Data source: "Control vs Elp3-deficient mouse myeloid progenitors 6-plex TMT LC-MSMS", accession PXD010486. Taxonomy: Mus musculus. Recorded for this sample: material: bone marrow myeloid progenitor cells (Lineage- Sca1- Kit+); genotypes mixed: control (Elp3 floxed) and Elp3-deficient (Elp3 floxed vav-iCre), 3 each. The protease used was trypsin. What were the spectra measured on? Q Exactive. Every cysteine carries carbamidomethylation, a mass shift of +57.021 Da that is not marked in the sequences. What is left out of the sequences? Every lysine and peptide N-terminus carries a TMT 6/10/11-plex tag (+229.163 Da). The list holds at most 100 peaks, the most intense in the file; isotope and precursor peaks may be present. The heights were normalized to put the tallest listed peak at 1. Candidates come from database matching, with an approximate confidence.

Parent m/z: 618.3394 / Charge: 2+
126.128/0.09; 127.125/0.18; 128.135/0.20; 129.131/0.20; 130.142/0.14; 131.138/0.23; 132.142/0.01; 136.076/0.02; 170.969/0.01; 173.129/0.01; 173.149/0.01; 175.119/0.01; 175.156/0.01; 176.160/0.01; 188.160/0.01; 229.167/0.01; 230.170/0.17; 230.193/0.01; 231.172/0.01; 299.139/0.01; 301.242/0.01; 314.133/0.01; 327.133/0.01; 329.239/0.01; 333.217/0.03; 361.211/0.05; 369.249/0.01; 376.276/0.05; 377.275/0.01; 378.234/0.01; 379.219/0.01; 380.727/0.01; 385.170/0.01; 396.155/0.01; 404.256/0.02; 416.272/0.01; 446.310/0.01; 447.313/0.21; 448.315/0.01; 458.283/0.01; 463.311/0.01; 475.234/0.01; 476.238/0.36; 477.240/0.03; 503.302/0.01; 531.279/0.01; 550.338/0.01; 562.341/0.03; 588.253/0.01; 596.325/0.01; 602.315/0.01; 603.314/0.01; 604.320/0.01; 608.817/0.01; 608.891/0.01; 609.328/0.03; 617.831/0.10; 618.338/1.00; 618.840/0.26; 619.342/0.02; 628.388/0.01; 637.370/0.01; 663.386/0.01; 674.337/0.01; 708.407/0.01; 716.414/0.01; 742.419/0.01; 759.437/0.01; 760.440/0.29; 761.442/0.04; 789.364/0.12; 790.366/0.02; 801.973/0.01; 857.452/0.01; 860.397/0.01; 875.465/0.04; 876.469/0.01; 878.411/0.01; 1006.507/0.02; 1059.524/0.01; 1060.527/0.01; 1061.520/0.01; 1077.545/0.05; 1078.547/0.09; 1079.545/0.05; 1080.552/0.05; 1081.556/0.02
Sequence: MDPTDAK - 99%
Modified residues: only the fixed ones
Monoisotopic mass: 1234.6633 Da
Share of listed intensity explained: 85%
Backbone bonds with an ion: 6 of 6
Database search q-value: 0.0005
Protein match: Hsp90 co-chaperone Cdc37 (Cdc37, Q61081)
Protein's organism: Mus musculus
Neutral mass: 1234.664 Da
Residues whose order the peaks leave open: none
Peaks accounted for: 126.128 reporter | 127.125 reporter | 128.135 reporter | 129.131 reporter | 130.142 reporter | 131.138 reporter | 132.142 reporter isotope | 230.170 intact tag | 231.172 intact tag isotope | 314.133 internal DPT | 333.217 a1 | 361.211 b1 | 376.276 y1 | 380.727 y5++ | 385.170 internal PTDA | 447.313 y2 | 448.315 y2 isotope | 476.238 b2 | 477.240 b2 isotope | 562.341 y3 | 609.328 parent-H2O++ | 618.338 parent++ | 618.840 parent++ isotope | 619.342 parent++ 2nd isotope | 663.386 y4 | 674.337 b4 | 760.440 y5 | 761.442 y5 isotope | 789.364 b5 | 790.366 b5 isotope | 857.452 y6-H2O | 860.397 b6 | 875.465 y6 | 876.469 y6 isotope